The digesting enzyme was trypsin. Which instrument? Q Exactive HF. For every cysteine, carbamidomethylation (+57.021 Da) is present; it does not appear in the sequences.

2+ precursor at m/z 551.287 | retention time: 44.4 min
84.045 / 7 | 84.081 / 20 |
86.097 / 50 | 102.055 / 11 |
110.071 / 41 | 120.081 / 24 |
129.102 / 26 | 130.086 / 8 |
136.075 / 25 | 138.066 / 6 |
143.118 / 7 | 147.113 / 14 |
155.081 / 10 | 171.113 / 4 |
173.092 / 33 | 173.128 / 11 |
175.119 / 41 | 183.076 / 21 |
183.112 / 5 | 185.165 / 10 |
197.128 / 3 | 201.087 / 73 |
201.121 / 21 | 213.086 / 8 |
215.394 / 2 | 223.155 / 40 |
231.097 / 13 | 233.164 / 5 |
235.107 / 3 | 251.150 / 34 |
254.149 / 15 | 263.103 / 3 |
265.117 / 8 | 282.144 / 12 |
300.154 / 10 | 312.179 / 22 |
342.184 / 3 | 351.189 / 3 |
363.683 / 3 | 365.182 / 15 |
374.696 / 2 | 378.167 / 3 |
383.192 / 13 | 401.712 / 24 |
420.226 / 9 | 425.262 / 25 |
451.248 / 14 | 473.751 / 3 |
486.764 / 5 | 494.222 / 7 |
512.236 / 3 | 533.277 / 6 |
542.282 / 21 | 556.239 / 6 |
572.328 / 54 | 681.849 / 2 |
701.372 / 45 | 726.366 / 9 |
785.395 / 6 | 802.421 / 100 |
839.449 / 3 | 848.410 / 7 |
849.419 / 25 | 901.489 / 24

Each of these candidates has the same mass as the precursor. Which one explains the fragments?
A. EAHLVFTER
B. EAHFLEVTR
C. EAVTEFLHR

C (EAVTEFLHR). Counting the matched b and y ions gives 5 for A, 5 for B and 13 for C.

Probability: 0.99
What each peak is: 84.05 = immonium E-H2O; 86.10 = immonium L/I; 102.06 = a(1)+; 110.07 = immonium H; 120.08 = immonium F; 143.12 = AV-CO internal; 171.11 = AV internal; 173.09 = a(2)+; 173.13 = VT-CO internal; 175.12 = y(1)+; 183.08 = b(2)-H2O+; 183.11 = VT-H2O internal; 201.09 = b(2)+; 201.12 = VT internal; 213.09 = TE-H2O internal; 223.16 = LH-CO internal; 231.10 = TE internal; 251.15 = LH internal; 282.14 = b(3)-H2O+; 300.15 = b(3)+; 312.18 = y(2)+; 342.18 = y(5)-H2O++; 351.19 = y(5)++; 378.17 = TEF internal; 383.19 = b(4)-H2O+; 401.71 = y(6)++; 425.26 = y(3)+; 451.25 = y(7)++; 486.76 = y(8)++; 512.24 = b(5)-H2O+; 542.28 = p-H2O++; 572.33 = y(4)+; 701.37 = y(5)+; 785.40 = y(6)-NH3+; 802.42 = y(6)+; 901.49 = y(7)+